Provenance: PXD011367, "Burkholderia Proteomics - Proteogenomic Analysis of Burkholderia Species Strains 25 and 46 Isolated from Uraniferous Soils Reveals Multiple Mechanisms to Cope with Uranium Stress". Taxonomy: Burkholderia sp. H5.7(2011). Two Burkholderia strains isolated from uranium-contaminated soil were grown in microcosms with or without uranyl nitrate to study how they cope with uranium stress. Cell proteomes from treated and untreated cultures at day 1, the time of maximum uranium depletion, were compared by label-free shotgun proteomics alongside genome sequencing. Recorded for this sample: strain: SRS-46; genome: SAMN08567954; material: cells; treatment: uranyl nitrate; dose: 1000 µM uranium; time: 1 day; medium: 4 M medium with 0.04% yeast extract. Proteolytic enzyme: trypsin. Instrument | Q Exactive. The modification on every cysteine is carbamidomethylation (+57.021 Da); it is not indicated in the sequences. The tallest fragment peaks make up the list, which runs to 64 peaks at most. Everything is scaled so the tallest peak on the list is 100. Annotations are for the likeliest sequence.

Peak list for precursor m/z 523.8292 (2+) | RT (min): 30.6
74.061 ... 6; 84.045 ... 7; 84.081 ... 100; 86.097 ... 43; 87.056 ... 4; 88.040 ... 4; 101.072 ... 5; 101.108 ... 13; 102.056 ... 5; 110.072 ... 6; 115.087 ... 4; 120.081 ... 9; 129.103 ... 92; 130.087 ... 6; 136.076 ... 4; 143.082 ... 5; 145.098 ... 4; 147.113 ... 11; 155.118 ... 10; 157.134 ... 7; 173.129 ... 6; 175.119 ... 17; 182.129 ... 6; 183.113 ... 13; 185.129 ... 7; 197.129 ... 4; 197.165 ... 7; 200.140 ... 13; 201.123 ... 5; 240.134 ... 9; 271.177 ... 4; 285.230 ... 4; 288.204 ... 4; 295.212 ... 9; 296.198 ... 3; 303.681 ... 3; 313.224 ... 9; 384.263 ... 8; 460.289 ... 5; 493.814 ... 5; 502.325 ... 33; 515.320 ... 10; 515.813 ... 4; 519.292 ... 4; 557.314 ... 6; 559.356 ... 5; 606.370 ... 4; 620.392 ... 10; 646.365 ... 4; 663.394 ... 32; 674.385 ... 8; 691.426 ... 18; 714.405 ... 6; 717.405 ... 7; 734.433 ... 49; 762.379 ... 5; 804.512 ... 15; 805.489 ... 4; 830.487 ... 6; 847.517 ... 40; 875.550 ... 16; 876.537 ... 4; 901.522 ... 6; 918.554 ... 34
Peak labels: 175.119 (y1); 288.204 (y2); 606.370 (y4); 663.394 (y5); 734.433 (y6); 847.517 (y7); 918.554 (y8); 200.140 (b2); 313.224 (b3); 384.263 (b4); 271.177 (y2-NH3); 646.365 (y5-NH3); 717.405 (y6-NH3); 830.487 (y7-NH3); 901.522 (y8-NH3); 182.129 (b2-H2O); 183.113 (b2-NH3); 295.212 (b3-H2O); 296.198 (b3-NH3); 101.108 (a1); 285.230 (a3); 515.320 (prec-NH3++); 157.134 (AI-CO internal); 185.129 (AI internal); 84.081 (imm. K-NH3); 86.097 (imm. L/I); 120.081 (imm. F)
Sequence: KAIAGFK(+43.01)IR (confidence 85%); alternatively something else (confidence 15%)
Modifications: carbamylation on K7
Elemental formula: C48H83N15O11
Theoretical neutral mass: 1045.6396 Da
Mass error: +4.0 ppm
Explained intensity: 56%
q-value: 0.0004
Precursor neutral mass: 1045.644 Da